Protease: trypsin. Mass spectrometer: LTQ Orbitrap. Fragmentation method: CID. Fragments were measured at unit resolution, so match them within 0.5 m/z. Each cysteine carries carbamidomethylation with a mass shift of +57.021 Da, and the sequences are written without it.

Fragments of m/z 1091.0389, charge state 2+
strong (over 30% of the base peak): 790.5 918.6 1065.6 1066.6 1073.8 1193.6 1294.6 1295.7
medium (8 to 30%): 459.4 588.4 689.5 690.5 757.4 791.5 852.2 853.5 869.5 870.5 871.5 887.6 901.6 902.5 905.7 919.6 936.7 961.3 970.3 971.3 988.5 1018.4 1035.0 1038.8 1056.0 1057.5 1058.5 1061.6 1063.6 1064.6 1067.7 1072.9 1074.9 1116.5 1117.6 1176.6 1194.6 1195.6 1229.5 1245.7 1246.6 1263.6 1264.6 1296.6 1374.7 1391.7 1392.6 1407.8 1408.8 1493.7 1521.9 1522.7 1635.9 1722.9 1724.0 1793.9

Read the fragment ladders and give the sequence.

The precursor has m/z 1091.0389 and charge 2+, which gives a neutral mass of 2180.063 Da.

y series, C-terminal end first, starting from the mass of water plus a proton (19.018):
y ion 459.4: +440.4 = an unassigned stretch
y ion 588.4: +129.0 = E
y ion 689.5: +101.1 = T
y ion 790.5: +101.0 = T
y ion 918.6: +128.1 = K/Q
y ion 1065.6: +147.0 = F
y ion 1193.6: +128.0 = K/Q
y ion 1294.6: +101.0 = T
y ion 1407.8: +113.2 = L/I
y ion 1521.9: +114.1 = N
y ion 1635.9: +114.0 = N
y ion 1722.9: +87.0 = S
Intact peptide (MH+) less the final y ion: 458.2 = an unassigned stretch

b series, read from the N-terminus, beginning at a proton (1.007):
b ion 887.6: +886.6 = an unassigned stretch
b ion 988.5: +100.9 = T
b ion 1116.5: +128.0 = K/Q
b ion 1263.6: +147.1 = F
b ion 1391.7: +128.1 = K/Q
b ion 1793.9: +402.2 = an unassigned stretch
Final b -> MH+ less water: 369.2 = an unassigned stretch

Between the cleavages of b 1793.9 and y 459.4, by the precursor mass: 71.2 = A

So far the sequence reads [gap 458.2]SNNLT(K/Q)F(K/Q)TTEA[gap 369.2], with masses in place of the unread parts. Read L as L or I.

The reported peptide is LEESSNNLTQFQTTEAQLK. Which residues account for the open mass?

LEES weighs 458.201, for the gap of 458.2.
QLK weighs 369.238, for the gap of 369.2.
The whole peptide comes to 2180.060 Da, against 2180.063 measured.

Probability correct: 99%
Peak annotations:
459.4 → y4
588.4 → y5
689.5 → y6
790.5 → y7
918.6 → y8
1065.6 → y9
1193.6 → y10
1294.6 → y11
1407.8 → y12
1521.9 → y13
1635.9 → y14
1722.9 → y15
905.7 → y16++
887.6 → b8
988.5 → b9
1116.5 → b10
1263.6 → b11
1391.7 → b12
1793.9 → b16
901.6 → y8-NH3
757.4 → b7-NH3
869.5 → b8-H2O
870.5 → b8-NH3
1245.7 → b11-H2O
1374.7 → b12-NH3
690.5 → y6 M+1
791.5 → y7 M+1
871.5 → b8-NH3 M+1
902.5 → y8-NH3 M+1
919.6 → y8 M+1
1066.6 → y9 M+1
1117.6 → b10 M+1
1194.6 → y10 M+1
1264.6 → b11 M+1
1295.7 → y11 M+1
1392.6 → b12 M+1
1408.8 → y12 M+1
1522.7 → y13 M+1
1724.0 → y15 M+1